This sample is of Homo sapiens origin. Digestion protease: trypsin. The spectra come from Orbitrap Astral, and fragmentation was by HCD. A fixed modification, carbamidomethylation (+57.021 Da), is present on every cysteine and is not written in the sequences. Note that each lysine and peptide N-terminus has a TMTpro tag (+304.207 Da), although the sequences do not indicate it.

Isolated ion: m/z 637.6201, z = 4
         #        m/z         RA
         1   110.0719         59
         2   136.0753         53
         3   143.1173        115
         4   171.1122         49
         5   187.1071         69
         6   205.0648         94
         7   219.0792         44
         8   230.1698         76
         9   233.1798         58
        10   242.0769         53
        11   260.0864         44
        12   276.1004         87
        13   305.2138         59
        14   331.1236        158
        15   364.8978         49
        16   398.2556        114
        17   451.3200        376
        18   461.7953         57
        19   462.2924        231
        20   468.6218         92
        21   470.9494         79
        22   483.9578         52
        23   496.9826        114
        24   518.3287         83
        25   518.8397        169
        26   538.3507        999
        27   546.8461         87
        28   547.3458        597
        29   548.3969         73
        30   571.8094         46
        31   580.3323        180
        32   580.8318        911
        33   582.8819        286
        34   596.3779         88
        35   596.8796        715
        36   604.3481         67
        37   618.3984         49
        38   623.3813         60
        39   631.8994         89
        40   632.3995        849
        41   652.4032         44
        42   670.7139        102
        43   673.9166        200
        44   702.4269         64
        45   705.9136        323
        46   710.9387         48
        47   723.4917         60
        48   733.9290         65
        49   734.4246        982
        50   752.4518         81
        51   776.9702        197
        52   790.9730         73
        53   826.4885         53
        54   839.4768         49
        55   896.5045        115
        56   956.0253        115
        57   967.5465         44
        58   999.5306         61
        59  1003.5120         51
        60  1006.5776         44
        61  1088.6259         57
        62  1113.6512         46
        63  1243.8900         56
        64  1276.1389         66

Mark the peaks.
ion	m/z
y1 +K	451.3200
y2 +S	538.3507
y4 +DV	752.4518
y5 +S	839.4768
y6 +G	896.5045
y7 +A	967.5465
b3^2 +KAD	462.2924
b4^2 +I	518.8397
b5^2 +G	547.3458
b6^2 +V	596.8796
b7^2 +A	632.3995
b8^2 +M(+15.99)	705.9136
b9^2 +G	734.4246
b10^2 +I	790.9730
b11^2 +A	826.4885
b14^2 +GSD	956.0253
int(IG-CO)	143.1173
int(IG)	171.1122
int(VS)	187.1071
int(M(+15.99)G)	205.0648
int(AM(+15.99))	219.0792
int(GSD-H2O)	242.0769
int(GSD)	260.0864
int(AM(+15.99)G)	276.1004
int(AGSD)	331.1236
tag ion	305.2138

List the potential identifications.
KADIGVAM(+15.99)GIAGSDVSK (confident, 99%)

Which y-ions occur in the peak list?
y1, y2, y4, y5, y6 and y7.